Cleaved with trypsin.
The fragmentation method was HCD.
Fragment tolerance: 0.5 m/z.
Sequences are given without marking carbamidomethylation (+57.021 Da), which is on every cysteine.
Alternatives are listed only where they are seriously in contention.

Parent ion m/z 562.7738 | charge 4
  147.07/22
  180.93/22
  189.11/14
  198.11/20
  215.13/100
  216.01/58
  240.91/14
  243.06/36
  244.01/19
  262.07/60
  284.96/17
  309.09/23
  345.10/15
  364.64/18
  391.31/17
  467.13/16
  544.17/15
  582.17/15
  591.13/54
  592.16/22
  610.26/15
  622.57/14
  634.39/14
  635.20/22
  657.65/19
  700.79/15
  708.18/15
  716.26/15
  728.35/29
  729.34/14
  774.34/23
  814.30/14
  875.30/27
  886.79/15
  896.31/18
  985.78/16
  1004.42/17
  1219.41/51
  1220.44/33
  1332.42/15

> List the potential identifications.
IESQENSKLSQEFHSLEDK, near certain, 99%

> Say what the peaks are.
m/z 147.07: y_1
m/z 215.13: a_2
m/z 243.06: b_2
m/z 262.07: y_2
m/z 364.64: y_6 2+
m/z 391.31: y_3
m/z 591.13: y_5
m/z 592.16: y_5 iso1
m/z 610.26: y_10 2+
m/z 622.57: b_11 2+
m/z 728.35: y_6
m/z 729.34: y_6 iso1
m/z 774.34: y_13 2+
m/z 875.30: y_7
m/z 896.31: y_15 2+
m/z 1004.42: y_8
m/z 1219.41: y_10
m/z 1220.44: y_10 iso1
m/z 1332.42: y_11

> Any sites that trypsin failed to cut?
1; cleavage was missed after K8.